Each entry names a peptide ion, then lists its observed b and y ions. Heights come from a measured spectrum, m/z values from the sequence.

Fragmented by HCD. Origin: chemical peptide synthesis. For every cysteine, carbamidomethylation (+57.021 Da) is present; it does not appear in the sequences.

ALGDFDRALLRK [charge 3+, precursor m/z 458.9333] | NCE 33
(185.13 6) (b2); (378.76 8) (y6 2+); (509.81 21) (y8 2+); (567.32 6) (y9 2+); (595.84 100) (y10 2+); (600.42 3) (y5); (652.38 14) (y11 2+); (775.37 2) (b7)

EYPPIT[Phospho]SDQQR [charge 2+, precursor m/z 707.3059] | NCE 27
(293.11 3) (b2); (431.24 2) (y3); (561.25 100) (y9 2+); (633.30 2) (y5); (1024.45 6) (y8); (1121.50 4) (y9)

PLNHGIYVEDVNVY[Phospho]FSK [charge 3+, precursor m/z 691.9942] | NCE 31
(147.11 35) (y1); (211.14 10) (b2); (234.14 8) (y2); (260.14 6) (b5 2+); (316.68 13) (b6 2+); (381.21 32) (y3); (398.21 45) (b7 2+); (447.75 24) (b8 2+); (512.27 13) (b9 2+); (519.27 22) (b5);
(569.78 74) (b10 2+); (624.24 94) (y4); (632.35 67) (b6); (723.31 49) (y5); (795.41 73) (b7); (837.35 100) (y6); (894.48 23) (b8); (936.42 27) (y7); (1023.53 13) (b9); (1051.45 38) (y8);
(1138.55 73) (b10); (1180.49 10) (y9)

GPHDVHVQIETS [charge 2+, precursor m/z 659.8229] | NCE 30
(106.05 6) (y1); (155.08 4) (b2); (207.10 26) (y2); (292.14 6) (b3); (336.14 4) (y3); (371.69 9) (b7 2+); (407.17 6) (b4); (435.71 100) (b8 2+); (449.22 2) (y4); (492.26 45) (b9 2+);
(506.24 6) (b5); (556.78 70) (b10 2+); (577.28 4) (y5); (582.79 4) (y10 2+); (607.30 23) (b11 2+); (643.29 15) (b6); (742.36 26) (b7); (870.42 28) (b8); (983.51 19) (b9); (1112.55 13) (b10);
(1164.56 4) (y10)

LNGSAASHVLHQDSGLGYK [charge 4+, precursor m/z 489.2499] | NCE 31
(147.11 61) (y1); (228.13 42) (b2); (285.16 10) (b3); (310.18 24) (y2); (367.20 41) (y3); (434.21 8) (y8 2+); (451.90 11) (y12 3+); (480.91 20) (y13 3+); (502.74 52) (y9 2+); (504.59 28) (y14 3+);
(528.27 56) (y15 3+); (537.30 19) (y5); (557.28 18) (y16 3+); (559.29 14) (y10 2+); (576.29 60) (y17 3+); (603.30 42) (b18 3+); (608.82 27) (y11 2+); (614.30 7) (y18 3+); (624.34 48) (y6); (677.35 65) (y12 2+);
(709.34 6) (b14 2+); (720.87 100) (y13 2+); (738.35 7) (b8); (739.36 54) (y7); (756.38 89) (y14 2+); (791.90 90) (y15 2+); (794.40 7) (b16 2+); (835.42 31) (y16 2+); (837.42 6) (b9); (863.93 21) (y17 2+);
(867.42 50) (y8); (1004.48 45) (y9); (1117.56 33) (y10); (1216.63 14) (y11)

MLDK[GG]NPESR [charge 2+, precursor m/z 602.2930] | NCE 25
(175.12 2) (y1); (245.13 3) (b2); (262.15 3) (y2); (360.16 2) (b3); (422.72 2) (y6 2+); (480.23 7) (y7 2+); (488.25 10) (y4); (536.77 5) (y8 2+); (602.29 100) (y5); (716.34 3) (b5);
(844.43 4) (y6); (959.45 15) (y7)

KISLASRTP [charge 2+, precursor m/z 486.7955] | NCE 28
(116.07 4) (y1); (217.12 2) (y2); (242.19 18) (b2); (329.22 4) (b3); (373.22 1) (y3); (378.74 1) (b7 2+); (429.26 8) (b8 2+); (442.30 3) (b4); (460.25 11) (y4); (513.34 2) (b5);
(531.29 21) (y5); (644.37 11) (y6); (731.40 100) (y7); (844.49 28) (y8); (857.52 1) (b8)

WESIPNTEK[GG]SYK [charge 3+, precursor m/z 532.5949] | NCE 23
(147.11 9) (y1); (310.18 4) (y2); (316.13 28) (b2); (397.21 7) (y3); (403.16 5) (b3); (435.22 15) (y6 2+); (516.25 8) (b4); (540.77 100) (y8 2+); (597.31 8) (y9 2+); (613.30 4) (b5);
(639.35 27) (y4); (640.83 27) (y10 2+); (705.35 23) (y11 2+); (727.34 6) (b6); (768.39 14) (y5); (869.44 13) (y6); (983.48 6) (y7); (1080.53 12) (y8)

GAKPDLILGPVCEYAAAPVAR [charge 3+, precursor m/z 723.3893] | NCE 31
(129.07 1) (b2); (175.12 13) (y1); (221.64 5) (y4 2+); (246.16 4) (y2); (257.16 4) (b3); (328.20 1) (y7 2+); (345.22 1) (y3); (404.75 2) (b8 2+); (409.73 1) (y8 2+); (433.26 3) (b9 2+);
(442.28 61) (y4); (469.24 2) (b5); (481.79 1) (b10 2+); (513.31 52) (y5); (554.27 2) (y10 2+); (582.32 14) (b6); (584.35 100) (y6); (652.33 6) (y12 2+); (655.39 95) (y7); (675.86 2) (b13 2+);
(680.84 4) (y13 2+); (695.41 28) (b7); (808.49 22) (b8); (818.45 66) (y8); (828.43 1) (b16 2+); (865.51 30) (b9); (912.47 2) (b18 2+); (947.49 33) (y9); (1061.64 14) (b11); (1107.53 36) (y10);
(1206.59 5) (y11); (1221.67 2) (b12); (1303.65 3) (y12); (1350.71 6) (b13); (1360.67 6) (y13)

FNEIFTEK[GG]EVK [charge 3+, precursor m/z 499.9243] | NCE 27
(147.11 56) (y1); (246.18 55) (y2); (262.12 80) (b2); (309.18 9) (y4 2+); (373.71 7) (y5 2+); (375.22 26) (y3); (391.16 97) (b3); (424.23 45) (y6 2+); (497.76 62) (y7 2+); (504.25 60) (b4);
(554.31 19) (y8 2+); (617.36 95) (y4); (618.83 27) (y9 2+); (626.80 2) (b9 2+); (651.31 15) (b5); (675.85 25) (y10 2+); (746.40 79) (y5); (752.36 5) (b6); (847.45 100) (y6); (994.52 75) (y7);
(1107.60 16) (y8); (1252.58 2) (b9)

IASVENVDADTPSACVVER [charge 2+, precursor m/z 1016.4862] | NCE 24
(175.12 7) (y1); (272.16 6) (b3); (304.16 14) (y2); (371.23 4) (b4); (403.23 14) (y3); (500.27 11) (b5); (502.30 8) (y4); (614.31 10) (b6); (662.33 13) (y5); (713.38 24) (b7);
(733.37 4) (y6); (828.41 12) (b8); (831.38 3) (y15 2+); (899.45 7) (b9); (917.45 78) (y8); (924.43 9) (y17 2+); (1014.47 13) (b10); (1018.50 41) (y9); (1115.52 21) (b11); (1133.53 31) (y10);
(1204.56 30) (y11); (1319.59 100) (y12); (1370.64 4) (b14); (1418.66 19) (y13); (1532.70 26) (y14); (1661.74 15) (y15); (1728.81 5) (b17)

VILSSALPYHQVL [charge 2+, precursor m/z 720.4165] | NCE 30
(132.10 4) (y1); (213.16 61) (b2); (326.24 15) (b3); (496.29 20) (y4); (571.34 16) (b6); (605.33 6) (b11 2+); (654.87 4) (b12 2+); (684.43 5) (b7); (756.40 100) (y6); (869.49 32) (y7);
(940.53 19) (y8); (1027.56 34) (y9); (1114.59 34) (y10); (1209.66 3) (b11); (1227.67 37) (y11)